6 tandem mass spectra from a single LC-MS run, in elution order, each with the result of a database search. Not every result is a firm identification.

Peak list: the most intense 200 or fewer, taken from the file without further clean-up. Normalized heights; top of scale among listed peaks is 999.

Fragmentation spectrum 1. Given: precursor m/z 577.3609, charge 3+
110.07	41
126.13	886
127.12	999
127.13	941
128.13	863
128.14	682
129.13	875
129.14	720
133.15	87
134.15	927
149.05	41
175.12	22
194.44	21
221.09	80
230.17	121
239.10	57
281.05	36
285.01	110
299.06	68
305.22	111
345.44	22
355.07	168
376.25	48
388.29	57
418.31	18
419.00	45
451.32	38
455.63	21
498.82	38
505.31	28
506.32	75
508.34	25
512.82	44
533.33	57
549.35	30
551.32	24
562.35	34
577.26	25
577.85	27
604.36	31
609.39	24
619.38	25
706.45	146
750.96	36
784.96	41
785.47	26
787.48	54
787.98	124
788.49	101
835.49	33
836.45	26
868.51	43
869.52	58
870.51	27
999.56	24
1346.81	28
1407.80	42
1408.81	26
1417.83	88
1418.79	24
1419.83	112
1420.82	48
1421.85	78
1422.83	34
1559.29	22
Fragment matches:
- 126.13: tag reporter
- 127.12: tag reporter
- 127.13: tag reporter
- 128.13: tag reporter
- 128.14: tag reporter
- 129.13: tag reporter
- 129.14: tag reporter
- 133.15: tag reporter
- 134.15: tag reporter
- 305.22: intact tag
- 376.25: b1
- 451.32: y1
- 508.34: y2
- 512.82: b4++
- 609.39: y3
- 706.45: y4
- 835.49: y5
Proposed sequence: [TMTpro]-AK[TMTpro]SEPTGK[TMTpro]
Match probability: 0.90
Close rivals: none found
Modifications: a TMTpro tag on the N-terminus, a TMTpro tag on K2 and a TMTpro tag on K8
Molecular formula: C58[13C]21H135N13[15N]6O22
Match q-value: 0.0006
Source protein: Scaffold attachment factor B1 (Safb, D3YXK2)

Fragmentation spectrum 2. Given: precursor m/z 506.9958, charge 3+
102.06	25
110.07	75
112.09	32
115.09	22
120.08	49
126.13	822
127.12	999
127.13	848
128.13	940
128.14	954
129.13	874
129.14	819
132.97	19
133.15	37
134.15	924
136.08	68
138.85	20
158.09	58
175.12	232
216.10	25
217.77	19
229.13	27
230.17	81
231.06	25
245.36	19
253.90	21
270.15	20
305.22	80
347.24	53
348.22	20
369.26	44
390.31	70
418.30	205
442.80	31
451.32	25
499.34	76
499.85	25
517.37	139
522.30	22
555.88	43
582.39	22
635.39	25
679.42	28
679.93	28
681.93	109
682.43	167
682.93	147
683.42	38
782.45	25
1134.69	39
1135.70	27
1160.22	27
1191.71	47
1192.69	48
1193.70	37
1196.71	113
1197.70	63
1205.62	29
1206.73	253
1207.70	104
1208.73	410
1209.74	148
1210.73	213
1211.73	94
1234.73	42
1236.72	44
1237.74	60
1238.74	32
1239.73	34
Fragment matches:
- 112.09: imm R-NH3
- 120.08: imm F
- 126.13: tag reporter
- 127.12: tag reporter
- 127.13: tag reporter
- 128.13: tag reporter
- 128.14: tag reporter
- 129.13: tag reporter
- 129.14: tag reporter
- 133.15: tag reporter
- 134.15: tag reporter
- 136.08: imm Y
- 158.09: y1-NH3
- 175.12: y1
- 229.13: y2-NH3
- 305.22: intact tag
- 369.26: b1++
- 442.80: b2++
- 499.34: b3++
- 522.30: y4
- 555.88: b4++
- 635.39: y5
- 782.45: y6
Proposed sequence: [TMTpro]-K[TMTpro]FLLYAR
Match probability: 0.99
Close rivals: none found
Modifications: a TMTpro tag on the N-terminus and a TMTpro tag on K1
Molecular formula: C61[13C]14H121N13[15N]4O15
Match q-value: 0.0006

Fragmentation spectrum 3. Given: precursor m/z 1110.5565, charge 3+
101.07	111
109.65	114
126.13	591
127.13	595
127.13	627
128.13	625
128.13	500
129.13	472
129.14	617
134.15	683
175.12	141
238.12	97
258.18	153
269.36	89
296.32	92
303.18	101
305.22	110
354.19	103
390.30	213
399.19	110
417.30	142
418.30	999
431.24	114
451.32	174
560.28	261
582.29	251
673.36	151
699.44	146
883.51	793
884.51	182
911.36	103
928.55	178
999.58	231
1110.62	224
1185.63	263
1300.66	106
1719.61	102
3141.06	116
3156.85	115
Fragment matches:
- 101.07: imm Q
- 126.13: tag reporter
- 127.13: tag reporter
- 127.13: tag reporter
- 128.13: tag reporter
- 128.13: tag reporter
- 129.13: tag reporter
- 129.14: tag reporter
- 134.15: tag reporter
- 175.12: y1
- 303.18: y2
- 305.22: intact tag
- 390.30: a1
- 418.30: b1
- 431.24: y3
- 560.28: y4
- 582.29: int(PPSTQA)
- 673.36: y5
- 699.44: b4
- 883.51: y7
- 884.51: y7 isotope
- 928.55: b6
- 999.58: b7
- 1185.63: y10
- 1300.66: y11
Proposed sequence: [TMTpro]-LPPSTQAPSVNGVC[Carbamidomethyl]TDTDSSQPLLEQQR
Match probability: 0.90
Close rivals: none found
Modifications: a TMTpro tag on the N-terminus and carbamidomethylation on C14
Molecular formula: C133[13C]7H230N38[15N]2O51S
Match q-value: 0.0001
Source protein: Spectrin beta chain (Sptbn2, Q68FG2)

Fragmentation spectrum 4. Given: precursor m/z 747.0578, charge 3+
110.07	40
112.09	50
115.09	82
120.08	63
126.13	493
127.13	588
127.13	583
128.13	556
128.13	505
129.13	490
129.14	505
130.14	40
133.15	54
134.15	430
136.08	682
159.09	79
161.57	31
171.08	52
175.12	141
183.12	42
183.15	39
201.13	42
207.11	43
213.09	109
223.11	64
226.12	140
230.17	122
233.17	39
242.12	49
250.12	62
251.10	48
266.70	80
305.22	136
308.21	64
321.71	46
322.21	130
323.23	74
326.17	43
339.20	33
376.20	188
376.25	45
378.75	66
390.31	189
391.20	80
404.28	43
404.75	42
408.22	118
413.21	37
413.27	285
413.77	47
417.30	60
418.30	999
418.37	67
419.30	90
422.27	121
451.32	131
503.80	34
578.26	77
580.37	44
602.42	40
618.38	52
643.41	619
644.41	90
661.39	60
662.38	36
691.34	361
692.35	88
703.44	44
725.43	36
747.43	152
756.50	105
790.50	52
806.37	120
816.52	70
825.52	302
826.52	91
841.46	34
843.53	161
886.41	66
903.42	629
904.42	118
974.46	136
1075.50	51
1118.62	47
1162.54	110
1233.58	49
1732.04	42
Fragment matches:
- 112.09: imm R-NH3
- 126.13: tag reporter
- 127.13: tag reporter
- 127.13: tag reporter
- 128.13: tag reporter
- 128.13: tag reporter
- 129.13: tag reporter
- 129.14: tag reporter
- 130.14: tag reporter
- 133.15: tag reporter
- 134.15: tag reporter
- 136.08: imm Y
- 175.12: y1
- 183.12: int(IS-H2O)
- 201.13: int(IS)
- 213.09: int(PD)
- 223.11: int(SY-CO)
- 226.12: int(PQ)
- 251.10: int(SY)
- 305.22: intact tag
- 326.17: int(PDL)
- 339.20: int(PQI)
- 376.20: y3
- 390.31: a1
- 418.30: b1
- 419.30: b1 isotope
- 578.26: y5
- 643.41: b3
- 644.41: b3 isotope
- 691.34: y6
- 692.35: y6 isotope
- 756.50: b4
- 806.37: y7
- 825.52: b5-H2O
- 826.52: b5-H2O isotope
- 843.53: b5
- 886.41: y8-NH3
- 903.42: y8
- 904.42: y8 isotope
- 974.46: y9
- 1075.50: y10
- 1162.54: y11
- 1233.58: y12
Proposed sequence: [TMTpro]-IPQISYASTAPDLSDNSR
Match probability: 0.99
Close rivals: none found
Modifications: a TMTpro tag on the N-terminus
Molecular formula: C90[13C]7H156N24[15N]2O34
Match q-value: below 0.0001
Source protein: Metabotropic glutamate receptor 4 (Grm4, Q68EF4)

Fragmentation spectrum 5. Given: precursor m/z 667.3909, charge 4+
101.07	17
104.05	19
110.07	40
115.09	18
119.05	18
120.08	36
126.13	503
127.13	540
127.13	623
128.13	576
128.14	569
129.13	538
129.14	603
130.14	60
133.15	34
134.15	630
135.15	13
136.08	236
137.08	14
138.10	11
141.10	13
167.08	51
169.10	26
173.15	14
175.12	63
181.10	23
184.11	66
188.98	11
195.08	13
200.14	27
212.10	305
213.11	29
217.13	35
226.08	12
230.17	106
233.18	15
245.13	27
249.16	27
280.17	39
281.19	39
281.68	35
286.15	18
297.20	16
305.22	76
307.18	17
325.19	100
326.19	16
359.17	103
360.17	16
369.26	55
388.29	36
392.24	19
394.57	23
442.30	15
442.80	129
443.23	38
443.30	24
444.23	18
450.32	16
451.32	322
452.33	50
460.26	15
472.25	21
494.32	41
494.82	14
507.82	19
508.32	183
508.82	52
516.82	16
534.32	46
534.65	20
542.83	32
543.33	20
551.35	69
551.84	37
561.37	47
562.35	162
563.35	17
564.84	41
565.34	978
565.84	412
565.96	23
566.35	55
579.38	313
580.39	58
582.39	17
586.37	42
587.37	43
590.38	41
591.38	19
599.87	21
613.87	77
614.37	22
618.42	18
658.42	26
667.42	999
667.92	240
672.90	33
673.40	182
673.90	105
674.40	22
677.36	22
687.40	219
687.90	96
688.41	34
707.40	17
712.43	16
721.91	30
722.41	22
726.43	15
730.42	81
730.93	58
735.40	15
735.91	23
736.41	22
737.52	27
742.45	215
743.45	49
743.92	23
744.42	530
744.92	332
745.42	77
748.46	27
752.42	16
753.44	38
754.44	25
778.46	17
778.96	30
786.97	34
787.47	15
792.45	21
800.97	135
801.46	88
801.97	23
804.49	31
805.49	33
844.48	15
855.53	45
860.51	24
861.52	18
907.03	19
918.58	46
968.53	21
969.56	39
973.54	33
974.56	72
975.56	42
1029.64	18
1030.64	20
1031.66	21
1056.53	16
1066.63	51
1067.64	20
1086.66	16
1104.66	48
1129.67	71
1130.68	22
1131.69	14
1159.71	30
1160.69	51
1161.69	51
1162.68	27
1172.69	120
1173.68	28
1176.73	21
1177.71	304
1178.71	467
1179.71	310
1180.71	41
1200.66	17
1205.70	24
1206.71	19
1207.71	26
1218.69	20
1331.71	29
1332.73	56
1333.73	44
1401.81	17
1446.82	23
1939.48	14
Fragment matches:
- 101.07: imm Q
- 104.05: imm M
- 120.08: imm F
- 126.13: tag reporter
- 127.13: tag reporter
- 127.13: tag reporter
- 128.13: tag reporter
- 128.14: tag reporter
- 129.13: tag reporter
- 129.14: tag reporter
- 130.14: tag reporter
- 133.15: tag reporter
- 134.15: tag reporter
- 135.15: tag reporter
- 136.08: imm Y
- 137.08: imm Y isotope
- 184.11: int(NP-CO)
- 212.10: int(NP)
- 213.11: int(NP) isotope
- 217.13: int(PF-CO)
- 245.13: int(PF)
- 281.68: y2-NH3++
- 305.22: intact tag
- 325.19: int(NLP)
- 326.19: int(NLP) isotope
- 359.17: int(NPF)
- 369.26: b1++
- 442.80: b2++
- 443.30: b2++ isotope
- 451.32: y1
- 452.33: y1 isotope
- 472.25: int(PFNL)
- 508.32: b3++
- 508.82: b3++ isotope
- 562.35: y2-NH3
- 563.35: y2-NH3 isotope
- 565.34: b4++
- 565.84: b4++ isotope
- 566.35: b4++ 2nd isotope
- 579.38: y2
- 580.39: y2 isotope
- 613.87: b5++
- 614.37: b5++ isotope
- 687.40: b6++
- 687.90: b6++ isotope
- 688.41: b6++ 2nd isotope
- 735.91: b7-NH3++
- 736.41: b7-NH3++ isotope
- 737.52: b1
- 742.45: y3
- 743.45: y3 isotope
- 744.42: b7++
- 744.92: b7++ isotope
- 745.42: b7++ 2nd isotope
- 792.45: b8-NH3++
- 800.97: b8++
- 855.53: y4
- 969.56: y5
- 1066.63: y6
- 1067.64: y6 isotope
- 1129.67: b4
- 1130.68: b4 isotope
- 1131.69: b4 2nd isotope
Proposed sequence: [TMTpro]-K[TMTpro]FMNPFNLPNLYQK[TMTpro]
Match probability: 0.99
Close rivals: none found
Modifications: a TMTpro tag on the N-terminus, a TMTpro tag on K1 and a TMTpro tag on K14
Molecular formula: C107[13C]21H199N23[15N]6O29S
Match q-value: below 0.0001
Source protein: Stress-induced-phosphoprotein 1 (Stip1, Q60864)

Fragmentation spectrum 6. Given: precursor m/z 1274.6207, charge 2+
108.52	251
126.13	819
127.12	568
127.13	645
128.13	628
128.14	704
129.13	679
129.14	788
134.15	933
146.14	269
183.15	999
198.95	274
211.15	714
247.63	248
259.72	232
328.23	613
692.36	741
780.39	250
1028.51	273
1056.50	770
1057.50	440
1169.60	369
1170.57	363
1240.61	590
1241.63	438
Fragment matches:
- 126.13: tag reporter
- 127.12: tag reporter
- 127.13: tag reporter
- 128.13: tag reporter
- 128.14: tag reporter
- 129.13: tag reporter
- 129.14: tag reporter
- 134.15: tag reporter
- 183.15: int(PI-CO)
- 211.15: int(PI)
- 328.23: y3
- 692.36: b5
- 1028.51: a8
- 1056.50: b8
- 1057.50: b8 isotope
- 1169.60: b9
- 1240.61: b10
Proposed sequence: [TMTpro]-GGTGDSYNLAIESAC[Carbamidomethyl]TFGDPIV
Match probability: 0.60
Close rivals: something unlisted - 0.40

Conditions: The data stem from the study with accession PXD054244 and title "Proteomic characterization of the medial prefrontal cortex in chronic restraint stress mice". The sample originates from Mus musculus. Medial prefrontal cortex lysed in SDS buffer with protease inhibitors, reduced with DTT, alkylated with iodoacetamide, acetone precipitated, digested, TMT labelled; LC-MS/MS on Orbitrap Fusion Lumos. The peptides come from proteins digested with trypsin. Instrument: Orbitrap Fusion Lumos.